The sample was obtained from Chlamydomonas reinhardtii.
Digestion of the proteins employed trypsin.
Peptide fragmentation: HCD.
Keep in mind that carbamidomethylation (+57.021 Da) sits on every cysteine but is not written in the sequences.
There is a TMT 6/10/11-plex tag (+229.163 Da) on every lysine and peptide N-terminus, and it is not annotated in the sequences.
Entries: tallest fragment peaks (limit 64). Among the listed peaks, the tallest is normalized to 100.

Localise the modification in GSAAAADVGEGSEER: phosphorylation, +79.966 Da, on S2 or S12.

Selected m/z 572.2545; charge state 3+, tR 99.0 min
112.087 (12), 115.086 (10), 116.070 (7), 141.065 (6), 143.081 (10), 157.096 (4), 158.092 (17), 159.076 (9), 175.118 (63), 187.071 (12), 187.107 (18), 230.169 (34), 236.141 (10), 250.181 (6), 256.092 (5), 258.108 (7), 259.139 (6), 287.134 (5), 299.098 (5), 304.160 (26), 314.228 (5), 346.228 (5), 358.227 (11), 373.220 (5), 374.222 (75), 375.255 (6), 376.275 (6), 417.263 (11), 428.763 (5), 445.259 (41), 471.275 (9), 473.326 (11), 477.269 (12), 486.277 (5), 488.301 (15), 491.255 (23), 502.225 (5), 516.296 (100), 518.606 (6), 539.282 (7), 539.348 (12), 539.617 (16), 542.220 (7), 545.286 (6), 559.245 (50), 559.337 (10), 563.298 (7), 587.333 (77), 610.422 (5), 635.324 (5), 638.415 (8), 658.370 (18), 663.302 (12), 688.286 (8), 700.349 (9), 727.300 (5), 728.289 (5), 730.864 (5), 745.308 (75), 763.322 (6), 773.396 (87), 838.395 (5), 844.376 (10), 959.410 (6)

It is on S12, making the peptide GSAAAADVGEGS(+79.97)EER. Evidence: b4 at 516.296, b5 at 587.333 and b7 at 773.396. Fits S12. Does not fit S2.

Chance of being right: 0.99
Peak assignments: 175.12 is y1 | 304.16 is y2 | 374.22 is b2 | 445.26 is b3 | 516.30 is b4 | 587.33 is b5 | 658.37 is b6 | 773.40 is b7 | 158.09 is y1-NH3 | 287.13 is y2-NH3 | 502.23 is y4-H3PO4 | 559.25 is y5-H3PO4 | 688.29 is y6-H3PO4 | 745.31 is y7-H3PO4 | 844.38 is y8-H3PO4 | 959.41 is y9-H3PO4 | 346.23 is a2 | 417.26 is a3 | 488.30 is a4 | 559.34 is a5 | 115.09 is internal AA-CO | 141.07 is internal SA-H2O | 143.08 is internal AA | 157.10 is internal VG | 159.08 is internal SA | 187.07 is internal AD | 258.11 is internal AAD | 112.09 is R-NH3 immonium | 230.17 is cleaved tag